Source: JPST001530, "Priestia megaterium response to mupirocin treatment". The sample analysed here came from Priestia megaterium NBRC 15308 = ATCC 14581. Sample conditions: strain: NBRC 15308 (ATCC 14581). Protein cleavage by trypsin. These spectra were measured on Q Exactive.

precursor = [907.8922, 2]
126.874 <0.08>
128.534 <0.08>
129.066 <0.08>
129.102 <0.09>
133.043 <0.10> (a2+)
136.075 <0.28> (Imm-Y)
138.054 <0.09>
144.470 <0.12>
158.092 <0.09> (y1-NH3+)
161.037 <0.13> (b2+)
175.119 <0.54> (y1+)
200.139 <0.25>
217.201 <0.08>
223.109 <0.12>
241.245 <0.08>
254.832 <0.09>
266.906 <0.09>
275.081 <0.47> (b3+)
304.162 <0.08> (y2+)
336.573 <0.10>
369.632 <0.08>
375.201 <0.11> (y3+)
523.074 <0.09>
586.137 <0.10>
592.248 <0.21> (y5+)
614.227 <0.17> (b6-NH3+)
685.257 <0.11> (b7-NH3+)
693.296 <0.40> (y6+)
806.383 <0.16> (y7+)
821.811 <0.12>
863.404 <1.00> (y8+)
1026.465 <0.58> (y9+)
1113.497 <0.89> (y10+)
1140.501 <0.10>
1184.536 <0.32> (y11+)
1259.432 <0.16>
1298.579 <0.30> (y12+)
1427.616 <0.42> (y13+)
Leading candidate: GCNIENASYGLTNCAER
Est. probability: 99%
Mods: none
Elemental formula: C72H115N23O28S2
Calculated monoisotopic mass: 1813.7723 Da
Mass error: -1.4 ppm
Explained intensity: 76%
Bonds covered: 14 of 16
Observed mass: 1813.770 Da
Order taken from the database: G1-C2, N13-C14